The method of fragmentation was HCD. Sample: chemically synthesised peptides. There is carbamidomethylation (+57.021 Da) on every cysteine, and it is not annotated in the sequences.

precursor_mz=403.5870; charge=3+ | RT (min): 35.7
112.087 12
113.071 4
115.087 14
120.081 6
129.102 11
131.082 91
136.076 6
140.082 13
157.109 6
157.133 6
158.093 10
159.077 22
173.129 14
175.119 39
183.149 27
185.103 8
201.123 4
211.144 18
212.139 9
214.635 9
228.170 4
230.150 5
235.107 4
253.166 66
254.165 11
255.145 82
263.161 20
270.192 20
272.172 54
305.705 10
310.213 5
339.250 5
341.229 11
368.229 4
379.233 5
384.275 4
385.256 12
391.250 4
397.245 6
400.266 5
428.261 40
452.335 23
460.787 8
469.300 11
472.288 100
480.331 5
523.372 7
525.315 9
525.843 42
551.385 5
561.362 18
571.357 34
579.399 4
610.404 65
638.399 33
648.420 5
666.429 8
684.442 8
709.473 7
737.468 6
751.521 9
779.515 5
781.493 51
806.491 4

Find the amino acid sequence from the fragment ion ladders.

Charge 3+ and m/z 403.5870 put the neutral mass of the precursor at 1207.739 Da.

Start at 19.018 (water plus a proton) and follow the y series from the C-terminus:
y1 175.119: +156.101 = R
y2 272.172: +97.053 = P
y3 385.256: +113.084 = L/I
y4 472.288: +87.032 = S
y5 571.357: +99.069 = V
y6 684.442: +113.085 = L/I
y7 781.493: +97.051 = P
Between the last y ion and the whole peptide (MH+): 427.25 = a gap that this step does not resolve

Starting from a proton (1.007), the b series reads from the N-terminus:
b2 159.077: +158.070 = a gap that may be A + S, or G + T (this step gives no order)
b4 428.261: +269.184 = a gap that may be L/I + R (this step gives no order)
b5 525.315: +97.054 = P
b6 638.399: +113.084 = L/I
b7 737.468: +99.069 = V

These steps get as far as [158.070][269.184]PLVSLPR, leaving the gaps open. L stands for leucine or isoleucine, which have the same mass.

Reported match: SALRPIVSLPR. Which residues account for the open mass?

Gap 158.070 -> SA (158.069)
Gap 269.184 -> LR (269.185)
Whole peptide: calculated 1207.740 Da, measured 1207.739.

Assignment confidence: 0.99
Explained peaks: 175.119 [y1], 272.172 [y2], 385.256 [y3], 472.288 [y4], 571.357 [y5], 684.442 [y6], 781.493 [y7], 391.250 [y7(2+)], 525.843 [y9(2+)], 561.362 [y10(2+)], 159.077 [b2], 428.261 [b4], 214.635 [b4(2+)], 525.315 [b5], 263.161 [b5(2+)], 638.399 [b6], 737.468 [b7], 469.300 [b9(2+)], 157.109 [y1-H2O], 158.093 [y1-NH3], 255.145 [y2-NH3], 368.229 [y3-NH3], 666.429 [y6-H2O], 806.491 [b8-H2O], 460.787 [b9-NH3(2+)], 131.082 [a2], 400.266 [a4], 610.404 [a6], 709.473 [a7], 173.129 [internal-SL-CO], 183.149 [internal-PI-CO], 201.123 [internal-SL], 211.144 [internal-PI], 270.192 [internal-LR], 310.213 [internal-PIV], 341.229 [internal-ALR], 397.245 [internal-PIVS], 480.331 [internal-LRPI], 112.087 [R-NH3 immonium]